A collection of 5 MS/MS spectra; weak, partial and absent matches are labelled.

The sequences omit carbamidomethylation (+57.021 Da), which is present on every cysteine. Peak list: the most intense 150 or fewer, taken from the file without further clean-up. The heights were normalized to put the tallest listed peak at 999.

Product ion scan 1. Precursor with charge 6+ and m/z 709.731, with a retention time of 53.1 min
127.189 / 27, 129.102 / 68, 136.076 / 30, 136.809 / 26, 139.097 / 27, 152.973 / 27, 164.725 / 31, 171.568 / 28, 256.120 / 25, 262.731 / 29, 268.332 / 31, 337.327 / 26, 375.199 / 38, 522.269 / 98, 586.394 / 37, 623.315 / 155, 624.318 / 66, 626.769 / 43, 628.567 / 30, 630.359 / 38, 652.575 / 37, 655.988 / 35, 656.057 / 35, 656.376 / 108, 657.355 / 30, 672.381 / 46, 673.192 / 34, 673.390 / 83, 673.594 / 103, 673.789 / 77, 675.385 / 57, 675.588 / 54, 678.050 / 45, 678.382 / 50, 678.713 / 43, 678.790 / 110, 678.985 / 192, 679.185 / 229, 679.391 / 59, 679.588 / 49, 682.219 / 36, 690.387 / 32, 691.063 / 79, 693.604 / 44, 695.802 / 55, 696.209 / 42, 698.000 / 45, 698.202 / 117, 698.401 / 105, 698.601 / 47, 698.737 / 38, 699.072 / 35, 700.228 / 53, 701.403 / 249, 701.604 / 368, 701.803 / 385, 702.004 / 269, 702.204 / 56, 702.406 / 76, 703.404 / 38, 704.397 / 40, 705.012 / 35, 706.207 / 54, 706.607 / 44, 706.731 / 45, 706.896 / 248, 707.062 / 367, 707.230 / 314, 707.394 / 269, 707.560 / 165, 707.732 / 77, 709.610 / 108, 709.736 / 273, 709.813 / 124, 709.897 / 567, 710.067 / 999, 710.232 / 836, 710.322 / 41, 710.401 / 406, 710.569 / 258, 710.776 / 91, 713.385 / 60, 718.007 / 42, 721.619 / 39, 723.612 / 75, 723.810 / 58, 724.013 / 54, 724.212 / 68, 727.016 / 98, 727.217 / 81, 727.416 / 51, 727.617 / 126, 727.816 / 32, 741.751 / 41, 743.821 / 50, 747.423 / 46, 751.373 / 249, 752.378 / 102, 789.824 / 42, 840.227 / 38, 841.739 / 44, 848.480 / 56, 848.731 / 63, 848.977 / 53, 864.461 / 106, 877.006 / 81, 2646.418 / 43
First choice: DQAEARRNKVKEARKRREERIAAKKEELLQTFARE (confidence 60%)
Assignments: y3 375.199, y4 522.269, y5 623.315, y6 751.373, y7 864.461, y17(3+) 678.050, b12(2+) 713.385, b17(3+) 698.401, precursor-H2O(6+) 706.731, precursor-NH3(6+) 706.896, precursor(6+) 709.736, y5 isotope 624.318, y17(3+) isotope 678.382, y17(3+) 2nd isotope 678.713, b17(3+) isotope 698.737, b17(3+) 2nd isotope 699.072, precursor-NH3(6+) isotope 707.062, precursor-NH3(6+) 2nd isotope 707.230, precursor-NH3(6+) 3rd isotope 707.394, precursor(6+) isotope 709.897, precursor(6+) 2nd isotope 710.067, precursor(6+) 3rd isotope 710.232, y6 isotope 752.378

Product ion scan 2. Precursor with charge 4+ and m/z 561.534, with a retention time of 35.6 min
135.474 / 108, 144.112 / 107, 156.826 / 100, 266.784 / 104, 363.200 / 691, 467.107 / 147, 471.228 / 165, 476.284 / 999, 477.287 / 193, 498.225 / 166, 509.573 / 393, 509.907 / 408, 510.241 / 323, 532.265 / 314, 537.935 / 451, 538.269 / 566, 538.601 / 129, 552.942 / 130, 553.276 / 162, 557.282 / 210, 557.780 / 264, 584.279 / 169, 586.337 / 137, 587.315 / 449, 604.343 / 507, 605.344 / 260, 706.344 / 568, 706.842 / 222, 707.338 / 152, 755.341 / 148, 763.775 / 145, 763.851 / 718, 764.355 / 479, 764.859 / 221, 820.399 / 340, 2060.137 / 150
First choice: DRKYYDRNKGDDLQISRT (confidence 90%)
Theoretical neutral mass: 2242.1091 Da
Share of listed intensity explained: 70%
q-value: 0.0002
Protein match: Glucose-induced degradation protein 8 homolog isoform X1 (LOC113502272, A0A7E5WFU8)
Residues: 14-31
Assignments: y3 363.200, y4 476.284, y5 604.343, b11(2+) 706.344, b11(3+) 471.228, b12(2+) 763.851, b12(3+) 509.573, b13(2+) 820.399, y5-H2O 586.337, y5-NH3 587.315, b12-NH3(2+) 755.341, precursor-NH3(4+) 557.282, y4 isotope 477.287, b12(3+) isotope 509.907, b12(3+) 2nd isotope 510.241, y5 isotope 605.344, b11(2+) isotope 706.842, b11(2+) 2nd isotope 707.338, b12(2+) isotope 764.355, b12(2+) 2nd isotope 764.859

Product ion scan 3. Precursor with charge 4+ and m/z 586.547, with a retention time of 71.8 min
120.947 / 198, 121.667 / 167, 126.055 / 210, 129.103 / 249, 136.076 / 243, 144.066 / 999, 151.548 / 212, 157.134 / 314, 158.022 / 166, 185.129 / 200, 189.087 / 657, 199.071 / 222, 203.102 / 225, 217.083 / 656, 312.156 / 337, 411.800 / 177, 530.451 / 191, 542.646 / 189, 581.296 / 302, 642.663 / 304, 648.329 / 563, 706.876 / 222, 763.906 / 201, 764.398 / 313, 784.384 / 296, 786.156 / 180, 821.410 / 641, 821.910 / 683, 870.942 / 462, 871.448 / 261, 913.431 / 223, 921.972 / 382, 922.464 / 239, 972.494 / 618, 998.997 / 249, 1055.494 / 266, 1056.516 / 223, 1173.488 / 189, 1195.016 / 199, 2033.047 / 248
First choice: DTLATTVDNTKKAAESAYNTTK (confidence 90%)
Theoretical neutral mass: 2342.1601 Da
Share of listed intensity explained: 56%
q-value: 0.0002
Protein match: Perilipin-4-like isoform X1 (LOC113502218, A0A7E5WFK9)
Residues: 112-133
Assignments: y7 784.384, y8 913.431, y10 1055.494, y13(2+) 706.876, y14(2+) 763.906, y15(2+) 821.410, y16(2+) 870.942, y18(3+) 648.329, b2 217.083, y1-H2O 129.103, y19-NH3(2+) 998.997, b2-H2O 199.071, b3-H2O 312.156, a2 189.087, int LA-CO 157.134, int LA 185.129, int TT 203.102, imm. Y 136.076, y15(2+) isotope 821.910, y16(2+) isotope 871.448

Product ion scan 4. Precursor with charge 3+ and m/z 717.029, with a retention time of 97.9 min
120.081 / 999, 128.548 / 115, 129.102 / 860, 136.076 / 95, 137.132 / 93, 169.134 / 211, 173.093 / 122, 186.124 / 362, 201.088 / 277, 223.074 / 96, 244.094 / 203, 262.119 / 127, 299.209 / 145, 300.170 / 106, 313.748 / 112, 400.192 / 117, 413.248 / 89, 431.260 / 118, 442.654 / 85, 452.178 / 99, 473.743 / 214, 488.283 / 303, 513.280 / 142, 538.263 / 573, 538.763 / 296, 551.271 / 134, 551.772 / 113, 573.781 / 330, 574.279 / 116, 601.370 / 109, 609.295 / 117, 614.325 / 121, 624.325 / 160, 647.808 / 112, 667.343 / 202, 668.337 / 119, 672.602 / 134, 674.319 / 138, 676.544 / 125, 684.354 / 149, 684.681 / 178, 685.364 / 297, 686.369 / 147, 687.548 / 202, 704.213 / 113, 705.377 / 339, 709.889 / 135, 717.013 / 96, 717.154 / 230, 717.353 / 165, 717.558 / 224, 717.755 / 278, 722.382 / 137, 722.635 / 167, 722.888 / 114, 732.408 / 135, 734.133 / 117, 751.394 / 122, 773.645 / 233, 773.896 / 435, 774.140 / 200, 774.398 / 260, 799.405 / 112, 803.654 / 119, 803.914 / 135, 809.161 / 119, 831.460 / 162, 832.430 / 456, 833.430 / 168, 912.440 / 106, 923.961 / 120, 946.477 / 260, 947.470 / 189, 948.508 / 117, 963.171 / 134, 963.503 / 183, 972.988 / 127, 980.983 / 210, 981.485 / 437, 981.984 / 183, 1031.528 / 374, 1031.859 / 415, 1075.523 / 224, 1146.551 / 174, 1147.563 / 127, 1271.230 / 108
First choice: DQRITAFNEAAEAMLGKNVA (confidence 99%)
Theoretical neutral mass: 2148.0634 Da
Share of listed intensity explained: 47%
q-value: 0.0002
Protein match: Replication protein A subunit (LOC113498438, A0A7E5W1Q7)
Residues: 511-530
Assignments: y4 431.260, y5 488.283, y6 601.370, y7 732.408, b2 244.094, b3 400.192, b4 513.280, b5 614.325, b6 685.364, b7 832.430, b8 946.477, b8(2+) 473.743, b9 1075.523, b9(2+) 538.263, b10 1146.551, b10(2+) 573.781, b11(2+) 609.295, b17(2+) 923.961, b18(2+) 980.983, b6-H2O 667.343, b6-NH3 668.337, int TA 173.093, int GK 186.124, int EA 201.088, int FN 262.119, int LGK 299.209, imm. F 120.081, b9(2+) isotope 538.763, b10(2+) isotope 574.279, b6 isotope 686.369, b7 isotope 833.430, b18(2+) isotope 981.485, b18(2+) 2nd isotope 981.984, b10 isotope 1147.563

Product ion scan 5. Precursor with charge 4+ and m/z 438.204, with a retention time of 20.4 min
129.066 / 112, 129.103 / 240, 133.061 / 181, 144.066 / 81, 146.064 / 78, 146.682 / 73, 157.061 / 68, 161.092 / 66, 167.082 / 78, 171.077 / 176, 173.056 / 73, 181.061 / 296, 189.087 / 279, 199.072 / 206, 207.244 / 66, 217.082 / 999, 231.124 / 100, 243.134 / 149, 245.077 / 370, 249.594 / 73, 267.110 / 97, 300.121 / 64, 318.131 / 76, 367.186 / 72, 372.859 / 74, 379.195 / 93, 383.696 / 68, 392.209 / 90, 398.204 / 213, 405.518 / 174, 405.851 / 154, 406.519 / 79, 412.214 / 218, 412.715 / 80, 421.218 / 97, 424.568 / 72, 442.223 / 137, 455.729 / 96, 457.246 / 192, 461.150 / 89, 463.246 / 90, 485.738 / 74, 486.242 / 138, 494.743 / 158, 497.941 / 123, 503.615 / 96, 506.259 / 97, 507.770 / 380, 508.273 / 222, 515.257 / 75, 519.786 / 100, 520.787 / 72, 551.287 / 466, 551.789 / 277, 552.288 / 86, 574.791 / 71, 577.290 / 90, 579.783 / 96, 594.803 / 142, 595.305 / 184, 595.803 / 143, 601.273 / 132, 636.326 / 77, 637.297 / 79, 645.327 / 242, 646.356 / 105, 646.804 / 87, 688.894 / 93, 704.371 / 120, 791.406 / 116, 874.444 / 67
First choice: DETDTSSTGRSSKHEL (confidence 90%)
Theoretical neutral mass: 1748.7813 Da
Share of listed intensity explained: 42%
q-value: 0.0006
Protein match: E3 ubiquitin-protein ligase (LOC113507692, A0A7E5WZW1)
Residues: 275-290
Assignments: y3 398.204, y8(2+) 457.246, y9(2+) 507.770, y10(2+) 551.287, y11(2+) 594.803, y12(2+) 645.327, b2 245.077, b4 461.150, y2-H2O 243.134, y12-H2O(2+) 636.326, a2 217.082, a3 318.131, y9(2+) isotope 508.273, y10(2+) isotope 551.789, y10(2+) 2nd isotope 552.288, y11(2+) isotope 595.305, y11(2+) 2nd isotope 595.803

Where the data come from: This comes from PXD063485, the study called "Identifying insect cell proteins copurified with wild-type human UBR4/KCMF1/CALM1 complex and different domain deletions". The sample analysed here came from Trichoplusia ni. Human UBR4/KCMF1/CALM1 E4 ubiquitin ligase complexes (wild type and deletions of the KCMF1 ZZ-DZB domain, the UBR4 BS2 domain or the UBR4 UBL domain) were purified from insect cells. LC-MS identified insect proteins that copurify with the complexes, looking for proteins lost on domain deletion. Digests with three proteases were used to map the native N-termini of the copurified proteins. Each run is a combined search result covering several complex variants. Sample conditions: strain: High Five cells; material: purified recombinant human UBR4/KCMF1/CALM1 complex with copurified insect proteins; extract: HisTrap affinity and size-exclusion purification. Protease used: Asp-N. Acquisition: HCD on Orbitrap Exploris 480.